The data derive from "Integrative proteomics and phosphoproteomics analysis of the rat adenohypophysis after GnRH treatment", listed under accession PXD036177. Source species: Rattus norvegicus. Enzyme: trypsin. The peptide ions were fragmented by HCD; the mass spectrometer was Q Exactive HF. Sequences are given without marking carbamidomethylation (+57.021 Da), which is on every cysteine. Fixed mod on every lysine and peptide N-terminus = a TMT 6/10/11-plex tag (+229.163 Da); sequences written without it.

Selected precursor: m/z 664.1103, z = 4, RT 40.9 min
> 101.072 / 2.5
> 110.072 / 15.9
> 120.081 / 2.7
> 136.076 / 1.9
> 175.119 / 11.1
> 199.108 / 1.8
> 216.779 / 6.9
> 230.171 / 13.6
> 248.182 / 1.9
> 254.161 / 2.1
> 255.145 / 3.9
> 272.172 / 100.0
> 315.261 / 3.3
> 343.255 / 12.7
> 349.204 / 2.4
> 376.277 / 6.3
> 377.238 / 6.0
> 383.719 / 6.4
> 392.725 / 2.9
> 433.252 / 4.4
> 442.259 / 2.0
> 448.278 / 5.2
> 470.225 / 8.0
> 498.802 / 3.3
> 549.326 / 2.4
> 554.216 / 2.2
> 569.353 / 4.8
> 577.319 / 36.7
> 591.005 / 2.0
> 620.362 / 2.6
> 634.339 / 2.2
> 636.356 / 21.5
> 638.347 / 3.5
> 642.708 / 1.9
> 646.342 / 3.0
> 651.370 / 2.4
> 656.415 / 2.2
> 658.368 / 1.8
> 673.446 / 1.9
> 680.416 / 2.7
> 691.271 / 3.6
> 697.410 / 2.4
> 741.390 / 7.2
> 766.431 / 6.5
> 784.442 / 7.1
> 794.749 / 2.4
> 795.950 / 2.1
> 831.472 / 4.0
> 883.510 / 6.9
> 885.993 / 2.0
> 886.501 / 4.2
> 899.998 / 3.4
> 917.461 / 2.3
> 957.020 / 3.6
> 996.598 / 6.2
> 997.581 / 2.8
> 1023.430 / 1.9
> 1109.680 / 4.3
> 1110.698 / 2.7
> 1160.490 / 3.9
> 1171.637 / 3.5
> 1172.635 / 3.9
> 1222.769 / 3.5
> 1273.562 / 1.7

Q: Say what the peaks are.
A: y1 (175.119); y2 (272.172); y7 (741.390); b1 (343.255); b3 (569.353); b4 (697.410); b5 (784.442); b6 (883.510); b7 (996.598); b8 (1109.680); b9 (1222.769); b10 2+ (680.416); b12 2+ (795.950); b13 2+ (831.472); b14 2+ (899.998); b15 2+ (957.020); b15 3+ (638.347); b20 3+ (794.749); y2-H2O (254.161); y2-NH3 (255.145); b5-H2O (766.431); a1 (315.261); internal PT (199.108); internal PTGVD (470.225); immonium Q (101.072); immonium H (110.072); intact tag (230.171)

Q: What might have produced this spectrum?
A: IPEQSVLLLHACAHNPTGVDPR (secure)

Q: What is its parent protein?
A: Aspartate aminotransferase, mitochondrial (Got2, P00507), residues 201 to 222.

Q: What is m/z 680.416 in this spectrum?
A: mz=680.416; ion=b10 2+; description=the first 10 residues (IPEQSVLLLH), charge 2+